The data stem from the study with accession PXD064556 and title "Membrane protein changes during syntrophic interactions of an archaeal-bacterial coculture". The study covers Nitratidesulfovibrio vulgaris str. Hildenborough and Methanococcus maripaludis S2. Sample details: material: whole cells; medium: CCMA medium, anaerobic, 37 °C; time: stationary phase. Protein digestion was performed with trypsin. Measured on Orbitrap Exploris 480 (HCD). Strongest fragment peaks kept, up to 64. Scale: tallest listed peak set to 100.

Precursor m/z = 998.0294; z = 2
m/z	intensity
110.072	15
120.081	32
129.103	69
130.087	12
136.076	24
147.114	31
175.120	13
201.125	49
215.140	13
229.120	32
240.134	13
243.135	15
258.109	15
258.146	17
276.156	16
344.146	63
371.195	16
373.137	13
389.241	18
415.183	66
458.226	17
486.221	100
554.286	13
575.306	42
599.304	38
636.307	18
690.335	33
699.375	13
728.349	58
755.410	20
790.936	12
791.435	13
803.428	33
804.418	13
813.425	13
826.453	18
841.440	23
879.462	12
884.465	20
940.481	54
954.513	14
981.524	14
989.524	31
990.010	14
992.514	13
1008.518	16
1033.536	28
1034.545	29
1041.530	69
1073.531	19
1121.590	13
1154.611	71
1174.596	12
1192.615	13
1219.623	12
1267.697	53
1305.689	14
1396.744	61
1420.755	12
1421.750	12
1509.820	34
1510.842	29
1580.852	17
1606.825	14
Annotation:
m/z 147.11: y1
m/z 276.16: y2
m/z 389.24: y3
m/z 575.31: y5
m/z 690.34: y6
m/z 803.43: y7
m/z 940.48: y8
m/z 1041.53: y9
m/z 1154.61: y10
m/z 1267.70: y11
m/z 1396.74: y12
m/z 1509.82: y13
m/z 755.41: y13^2+
m/z 1580.85: y14
m/z 790.94: y14^2+
m/z 826.45: y15^2+
m/z 229.12: b2
m/z 344.15: b3
m/z 415.18: b4
m/z 486.22: b5
m/z 599.30: b6
m/z 728.35: b7
m/z 841.44: b8
m/z 954.51: b9
m/z 1192.62: b11
m/z 1305.69: b12
m/z 1420.76: b13
m/z 1606.83: b15
m/z 129.10: y1-H2O
m/z 130.09: y1-NH3
m/z 258.15: y2-H2O
m/z 1174.60: b11-H2O
m/z 201.13: a2
m/z 458.23: a5
m/z 989.52: prec-NH3^2+
m/z 215.14: internal LT
m/z 243.14: internal LE
m/z 258.11: internal DAA
m/z 371.20: internal LDAA
m/z 110.07: immonium H
m/z 791.44: y14^2+ iso1
m/z 1421.75: b13 iso1
Interpretation: DLDAALEILTHLDGELEK
Certainty: almost certain, 99%
Formula: C87H143N21O32
Theoretical neutral mass: 1994.0208 Da
Error: +11.7 ppm
Share of listed intensity explained: 78%
Backbone bonds with an ion: 15 of 17
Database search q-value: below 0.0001
Observed mass: 1994.044 Da
Order not shown by the fragments: D1-L2, G14-E15